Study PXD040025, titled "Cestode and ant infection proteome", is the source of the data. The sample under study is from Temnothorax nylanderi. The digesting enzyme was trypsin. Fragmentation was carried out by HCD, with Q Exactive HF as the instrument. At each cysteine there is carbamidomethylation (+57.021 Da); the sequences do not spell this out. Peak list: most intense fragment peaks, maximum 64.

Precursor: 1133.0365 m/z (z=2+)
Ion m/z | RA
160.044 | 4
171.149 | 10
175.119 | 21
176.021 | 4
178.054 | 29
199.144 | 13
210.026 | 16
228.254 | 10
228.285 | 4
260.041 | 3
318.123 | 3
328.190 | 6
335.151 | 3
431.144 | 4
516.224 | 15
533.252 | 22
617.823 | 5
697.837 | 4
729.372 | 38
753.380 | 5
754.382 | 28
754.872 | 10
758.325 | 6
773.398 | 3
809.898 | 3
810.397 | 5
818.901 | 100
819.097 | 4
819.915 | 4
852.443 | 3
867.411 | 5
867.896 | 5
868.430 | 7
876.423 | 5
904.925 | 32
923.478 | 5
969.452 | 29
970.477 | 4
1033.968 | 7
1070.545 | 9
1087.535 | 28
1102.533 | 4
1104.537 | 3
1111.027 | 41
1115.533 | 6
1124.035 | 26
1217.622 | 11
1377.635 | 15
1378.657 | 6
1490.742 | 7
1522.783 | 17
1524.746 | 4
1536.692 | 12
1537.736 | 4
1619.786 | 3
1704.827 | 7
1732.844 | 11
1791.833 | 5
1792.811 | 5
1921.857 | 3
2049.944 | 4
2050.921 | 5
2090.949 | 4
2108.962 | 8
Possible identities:
#1 VVEEGDELCFTTRPVPTCR | 99%
Mods: only the fixed ones
Molecular formula: C95H153N27O33S2
Calculated monoisotopic mass: 2264.0566 Da
Mass error: +0.8 ppm
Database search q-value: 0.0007
Source protein: Vitellogenin (DBV15_01195, A0A4S2JB42)
Protein positions: 1219-1237
Precursor neutral mass: 2264.058 Da
Order taken from the database: F10-R13, P14-V15, P16-T17
Marked peaks: 171.149 is a2, 175.119 is y1, 199.144 is b2, 318.123 is y2-NH3, 328.190 is b3, 335.151 is y2, 431.144 is internal-EEGD, 516.224 is y4-NH3, 533.252 is y4, 617.823 is y10^2+, 697.837 is y11^2+, 729.372 is y6, 754.382 is y12^2+, 758.325 is b7, 809.898 is y13-H2O^2+, 810.397 is y13-NH3^2+, 818.901 is y13^2+, 867.411 is y14-H2O^2+, 867.896 is y14-NH3^2+, 876.423 is y14^2+, 904.925 is y15^2+, 969.452 is y16^2+, 1033.968 is y17^2+, 1070.545 is y9-NH3, 1124.035 is p-H2O^2+, 1217.622 is y10-NH3, 1377.635 is y11-NH3, 1490.742 is y12-NH3, 1536.692 is b13, 1619.786 is y13-NH3, 1704.827 is a15, 1732.844 is b15, 1791.833 is y15-NH3, 2090.949 is b18